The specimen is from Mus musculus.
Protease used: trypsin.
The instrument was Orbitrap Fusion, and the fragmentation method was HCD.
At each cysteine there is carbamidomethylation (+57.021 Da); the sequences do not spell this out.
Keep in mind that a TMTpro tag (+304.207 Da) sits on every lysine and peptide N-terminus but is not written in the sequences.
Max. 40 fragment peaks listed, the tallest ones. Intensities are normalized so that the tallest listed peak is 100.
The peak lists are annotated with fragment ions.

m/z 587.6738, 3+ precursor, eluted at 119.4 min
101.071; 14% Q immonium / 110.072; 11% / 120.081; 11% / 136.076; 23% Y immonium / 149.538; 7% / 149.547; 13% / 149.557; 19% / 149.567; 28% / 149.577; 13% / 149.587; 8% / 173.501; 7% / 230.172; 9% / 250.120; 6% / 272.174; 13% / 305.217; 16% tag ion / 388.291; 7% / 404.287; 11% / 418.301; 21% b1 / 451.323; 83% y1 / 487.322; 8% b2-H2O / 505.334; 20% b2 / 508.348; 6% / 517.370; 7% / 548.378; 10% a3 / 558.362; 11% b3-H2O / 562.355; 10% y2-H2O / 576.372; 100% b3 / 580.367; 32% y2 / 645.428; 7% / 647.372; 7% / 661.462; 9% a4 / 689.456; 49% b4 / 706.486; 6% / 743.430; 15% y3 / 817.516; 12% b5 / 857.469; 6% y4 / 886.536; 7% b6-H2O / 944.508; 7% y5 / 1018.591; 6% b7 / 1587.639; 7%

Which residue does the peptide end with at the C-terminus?
That is lysine (K).

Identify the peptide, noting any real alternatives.
#1 LSALQSNYEK	very high